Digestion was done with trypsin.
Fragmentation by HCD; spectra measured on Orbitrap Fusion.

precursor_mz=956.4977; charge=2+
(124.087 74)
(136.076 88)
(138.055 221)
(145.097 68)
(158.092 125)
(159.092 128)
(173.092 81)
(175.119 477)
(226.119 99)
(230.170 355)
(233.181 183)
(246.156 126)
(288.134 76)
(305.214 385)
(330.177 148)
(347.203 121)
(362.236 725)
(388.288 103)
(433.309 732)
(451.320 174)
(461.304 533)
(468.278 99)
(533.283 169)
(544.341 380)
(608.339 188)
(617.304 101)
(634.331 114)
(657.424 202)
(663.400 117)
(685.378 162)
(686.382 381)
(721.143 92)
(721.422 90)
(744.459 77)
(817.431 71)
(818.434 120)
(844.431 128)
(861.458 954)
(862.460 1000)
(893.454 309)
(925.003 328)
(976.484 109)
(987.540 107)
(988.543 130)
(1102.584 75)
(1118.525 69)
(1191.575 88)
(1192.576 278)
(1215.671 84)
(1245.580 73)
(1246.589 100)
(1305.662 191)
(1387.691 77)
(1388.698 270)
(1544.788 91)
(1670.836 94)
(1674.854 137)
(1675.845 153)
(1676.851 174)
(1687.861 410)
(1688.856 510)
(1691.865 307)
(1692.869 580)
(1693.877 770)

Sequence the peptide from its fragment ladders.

Neutral mass 1910.981 Da (precursor m/z 956.4977, 2+).

For the y series, read from the C-terminus and start from water plus a proton (19.018):
y1 175.119: +156.101 = R
y2 246.156: +71.037 = A
y3 347.203: +101.047 = T
y4 533.283: +186.080 = W
y5 634.331: +101.048 = T
y7 861.458: +227.127 = a gap that fits A + R, or L/I + N, or Q + V (order open)
y8 976.484: +115.026 = D
y10 1191.575: +215.091 = a gap that fits N + T, or Q + S (order open)
Delta mass, final y ion to intact peptide (MH+): 720.41 = a gap (residues unknown)

b-ion ladder, read starting at the N-terminus, from a single proton (1.007):
b1 362.236: +361.229 = G with the terminal +304.21
b2 461.304: +99.068 = V
b3 608.339: +147.035 = M(+15.99)
b4 721.422: +113.083 = L/I

These steps get as far as [TMTpro]-GVM[Oxidation]L{215.091}D{227.127}TWTAR, leaving the gaps open. Read L as L or I.

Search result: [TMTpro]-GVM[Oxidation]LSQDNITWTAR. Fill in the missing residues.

215.091: SQ, 215.091 by calculation
227.127: NI, 227.127 by calculation
Whole peptide: calculated 1910.984 Da, measured 1910.981.

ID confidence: 0.99
Assignments: y1 at 175.12, y2 at 246.16, y3 at 347.20, y4 at 533.28, y5 at 634.33, y7 at 861.46, y8 at 976.48, y10 at 1191.58, b1 at 362.24, b2 at 461.30, b3 at 608.34, b4 at 721.42, y1-NH3 at 158.09, y3-NH3 at 330.18, y5-NH3 at 617.30, y7-NH3 at 844.43, y12-CH4SO at 1387.69, b3-CH4SO at 544.34, b4-CH4SO at 657.42, b5-CH4SO at 744.46, b7-CH4SO at 987.54, a2 at 433.31, immonium W at 159.09, cleaved tag at 305.21, y7 iso1 at 862.46, b7-CH4SO iso1 at 988.54